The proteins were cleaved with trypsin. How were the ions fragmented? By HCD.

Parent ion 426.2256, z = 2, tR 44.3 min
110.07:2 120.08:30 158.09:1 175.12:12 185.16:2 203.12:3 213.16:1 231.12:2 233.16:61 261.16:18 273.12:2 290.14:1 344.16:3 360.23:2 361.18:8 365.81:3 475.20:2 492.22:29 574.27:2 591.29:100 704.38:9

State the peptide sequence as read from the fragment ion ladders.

Precursor: m/z 426.2256; charge: 2+; neutral mass: 850.437 Da.

y series read C-terminus first; origin at water plus a proton (19.018):
y1 175.12: +156.10 = R
y2 290.14: +115.02 = D
y3 361.18: +71.04 = A
y4 492.22: +131.04 = M
y5 591.29: +99.07 = V
y6 704.38: +113.09 = L/I
End of the y ladder to MH+: 147.06 = F

From the N-terminus, the b series, with one proton (1.007) as its origin:
b2 261.16: +260.15 = a gap (could be F + L/I, in either order)
b3 360.23: +99.07 = V

So the match is FIVMADR, and its mass works out to 850.437 Da. The steps do not tell L from I, so the letters chosen there are not shown by the ladders.

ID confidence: secure
Assigned peaks: y1 at 175.12, y2 at 290.14, y3 at 361.18, y4 at 492.22, y5 at 591.29, y6 at 704.38, b2 at 261.16, b3 at 360.23, y1-NH3 at 158.09, y2-NH3 at 273.12, y3-NH3 at 344.16, y4-NH3 at 475.20, y5-NH3 at 574.27, a2 at 233.16, internal IV-CO at 185.16, internal VM-CO at 203.12, internal IV at 213.16, internal VM at 231.12, immonium F at 120.08